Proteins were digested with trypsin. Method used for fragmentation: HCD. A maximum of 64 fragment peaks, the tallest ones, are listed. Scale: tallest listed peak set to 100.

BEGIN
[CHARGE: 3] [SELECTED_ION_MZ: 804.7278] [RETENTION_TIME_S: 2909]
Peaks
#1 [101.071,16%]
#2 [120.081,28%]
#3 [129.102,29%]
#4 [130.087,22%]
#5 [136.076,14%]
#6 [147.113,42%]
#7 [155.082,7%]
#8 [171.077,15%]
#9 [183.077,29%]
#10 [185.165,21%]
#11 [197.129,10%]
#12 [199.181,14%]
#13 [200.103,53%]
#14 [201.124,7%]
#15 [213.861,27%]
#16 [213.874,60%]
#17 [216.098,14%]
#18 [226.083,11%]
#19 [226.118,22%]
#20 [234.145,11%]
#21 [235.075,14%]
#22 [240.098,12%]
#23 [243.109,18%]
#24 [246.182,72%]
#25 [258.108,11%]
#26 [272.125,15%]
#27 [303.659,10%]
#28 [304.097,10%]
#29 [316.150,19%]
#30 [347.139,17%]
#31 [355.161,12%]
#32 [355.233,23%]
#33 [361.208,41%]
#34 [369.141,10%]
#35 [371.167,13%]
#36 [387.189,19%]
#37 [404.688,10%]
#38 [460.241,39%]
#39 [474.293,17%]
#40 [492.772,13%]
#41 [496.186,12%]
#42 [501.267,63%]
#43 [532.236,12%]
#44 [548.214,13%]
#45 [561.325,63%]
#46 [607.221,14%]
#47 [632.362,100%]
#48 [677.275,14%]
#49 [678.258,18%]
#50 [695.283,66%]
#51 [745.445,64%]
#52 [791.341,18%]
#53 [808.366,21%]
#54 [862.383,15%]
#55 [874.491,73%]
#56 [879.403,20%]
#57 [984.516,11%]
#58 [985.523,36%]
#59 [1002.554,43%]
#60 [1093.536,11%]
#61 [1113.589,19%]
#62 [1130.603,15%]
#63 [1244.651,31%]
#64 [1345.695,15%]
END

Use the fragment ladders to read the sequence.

The precursor is at m/z 804.7278, its charge is 3+, and its neutral mass is 2411.162 Da.

Here is the y series, read from the C-terminus and starting from water plus a proton (19.018):
y1 147.113: +128.095 = K
y2 246.182: +99.069 = V
y3 361.208: +115.026 = D
y4 474.293: +113.085 = L/I
y5 561.325: +87.032 = S
y6 632.362: +71.037 = A
y7 745.445: +113.083 = L/I
y8 874.491: +129.046 = E
y9 1002.554: +128.063 = Q
y10 1130.603: +128.049 = Q
y11 1244.651: +114.048 = N
y12 1345.695: +101.044 = T
From the last y ion to the intact peptide (MH+): 1066.47 = residues left unassigned

b ladder (N-terminus first), start = proton (1.007):
b2 200.103: +199.096 = a gap that could be A + Q
b3 347.139: +147.036 = M(+15.99)
b5 548.214: +201.075 = a gap that could be N + S
b6 695.283: +147.069 = F
b7 808.366: +113.083 = L/I
b8 879.403: +71.037 = A

From b 879.403, y 1345.695 and the neutral mass: 188.08 = a gap that could be G + M, or S + T

Together the steps give (199.096 Da)M[Oxidation](201.075 Da)FLA(188.08 Da)TNQQELASLDVK, with each open stretch written as its mass. L = Leu or Ile.

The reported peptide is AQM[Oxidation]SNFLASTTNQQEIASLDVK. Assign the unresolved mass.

199.096: AQ, 199.096 by calculation
201.075: SN, 201.075 by calculation
188.08: ST, 188.080 by calculation
The peptide's calculated mass is 2411.164 Da.

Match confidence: secure, 99%
Peak labels:
m/z 101.071: immonium Q
m/z 120.081: immonium F
m/z 129.102: y1-H2O
m/z 130.087: y1-NH3
m/z 147.113: y1
m/z 183.077: b2-NH3
m/z 200.103: b2
m/z 201.124: internal SL
m/z 216.098: internal TN
m/z 235.075: internal M[Oxidation]S
m/z 240.098: internal QE-H2O
m/z 243.109: internal NQ
m/z 246.182: y2
m/z 258.108: internal QE
m/z 316.150: internal SLD
m/z 347.139: b3
m/z 361.208: y3
m/z 371.167: internal NQQ
m/z 387.189: internal ASLD
m/z 474.293: y4
m/z 492.772: y9-H2O++
m/z 496.186: internal M[Oxidation]SNF
m/z 548.214: b5
m/z 561.325: y5
m/z 632.362: y6
m/z 677.275: b6-H2O
m/z 678.258: b6-NH3
m/z 695.283: b6
m/z 745.445: y7
m/z 791.341: b7-NH3
m/z 808.366: b7
m/z 862.383: b8-NH3
m/z 874.491: y8
m/z 879.403: b8
m/z 985.523: y9-NH3
m/z 1002.554: y9
m/z 1113.589: y10-NH3
m/z 1130.603: y10
m/z 1244.651: y11
m/z 1345.695: y12